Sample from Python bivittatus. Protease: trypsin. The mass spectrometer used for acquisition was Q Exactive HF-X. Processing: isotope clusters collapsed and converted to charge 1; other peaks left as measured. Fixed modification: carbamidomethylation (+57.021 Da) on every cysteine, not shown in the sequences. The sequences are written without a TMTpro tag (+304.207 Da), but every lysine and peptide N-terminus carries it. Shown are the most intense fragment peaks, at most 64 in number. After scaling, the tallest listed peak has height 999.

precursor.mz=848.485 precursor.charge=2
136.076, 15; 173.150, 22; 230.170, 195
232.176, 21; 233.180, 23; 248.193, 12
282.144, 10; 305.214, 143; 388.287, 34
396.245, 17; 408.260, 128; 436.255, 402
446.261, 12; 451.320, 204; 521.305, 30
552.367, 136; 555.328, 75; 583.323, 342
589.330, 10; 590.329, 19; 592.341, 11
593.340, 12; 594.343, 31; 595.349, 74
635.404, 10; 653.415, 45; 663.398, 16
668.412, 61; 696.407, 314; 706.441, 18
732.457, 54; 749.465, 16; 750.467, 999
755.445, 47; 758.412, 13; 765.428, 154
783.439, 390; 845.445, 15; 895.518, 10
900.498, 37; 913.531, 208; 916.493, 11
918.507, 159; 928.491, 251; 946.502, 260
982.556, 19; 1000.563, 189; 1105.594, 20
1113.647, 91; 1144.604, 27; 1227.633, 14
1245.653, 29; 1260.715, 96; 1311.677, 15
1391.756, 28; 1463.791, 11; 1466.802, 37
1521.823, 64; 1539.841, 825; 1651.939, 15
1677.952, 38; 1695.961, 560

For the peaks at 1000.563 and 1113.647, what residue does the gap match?
The peaks are 113.084 apart, matching leucine or isoleucine (L/I) with residue mass 113.084.

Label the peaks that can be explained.
y1 = 451.320, y2 = 552.367, y3 = 653.415, y4 = 750.467, y5 = 913.531, y6 = 1000.563, y7 = 1113.647, y8 = 1260.715, b1 = 436.255, b2 = 583.323, b3 = 696.407, b4 = 783.439, b5 = 946.502, b7 = 1144.604, b8 = 1245.653, y3-H2O = 635.404, y4-H2O = 732.457, y5-H2O = 895.518, y6-H2O = 982.556, b4-H2O = 765.428, b5-H2O = 928.491, b8-H2O = 1227.633, a1 = 408.260, a2 = 555.328, a3 = 668.412, a4 = 755.445, a5 = 918.507, precursor = 1695.961, immonium Y = 136.076, intact tag = 305.214

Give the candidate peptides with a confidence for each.
MFLSYPTTK [very high]

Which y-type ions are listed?
y1, y2, y3, y4, y5, y6, y7 and y8.